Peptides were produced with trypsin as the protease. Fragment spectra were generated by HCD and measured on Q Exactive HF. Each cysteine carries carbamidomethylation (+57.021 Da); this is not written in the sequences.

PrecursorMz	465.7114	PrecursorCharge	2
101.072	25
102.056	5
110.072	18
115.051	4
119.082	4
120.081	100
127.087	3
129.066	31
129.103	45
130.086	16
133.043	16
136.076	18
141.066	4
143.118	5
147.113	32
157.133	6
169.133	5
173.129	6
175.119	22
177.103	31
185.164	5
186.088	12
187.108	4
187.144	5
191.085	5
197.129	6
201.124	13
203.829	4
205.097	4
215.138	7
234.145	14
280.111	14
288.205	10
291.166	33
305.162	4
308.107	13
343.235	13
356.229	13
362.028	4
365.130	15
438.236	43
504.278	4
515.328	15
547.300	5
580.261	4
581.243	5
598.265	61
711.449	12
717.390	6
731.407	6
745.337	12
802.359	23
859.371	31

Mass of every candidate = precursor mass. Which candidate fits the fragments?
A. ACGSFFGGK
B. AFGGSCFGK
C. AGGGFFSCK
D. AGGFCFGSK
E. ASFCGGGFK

The answer is D, AGGFCFGSK. Number of matched b and y ions: 2 for A, 3 for B, 6 for C, 10 for D and 2 for E.

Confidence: near certain
Peak assignments: a2 101.072 | int GG 115.051 | imm(F) 120.081 | b2 129.066 | y1-H2O 129.103 | y1-NH3 130.086 | imm(C(cam)) 133.043 | y1 147.113 | int GF-CO 177.103 | b3 186.088 | int GF 205.097 | y2 234.145 | int FC-CO 280.111 | y3 291.166 | int FC 308.107 | int GFC 365.130 | y4 438.236 | y5-H2O 580.261 | y5-NH3 581.243 | y5 598.265 | y6 745.337 | y7 802.359 | y8 859.371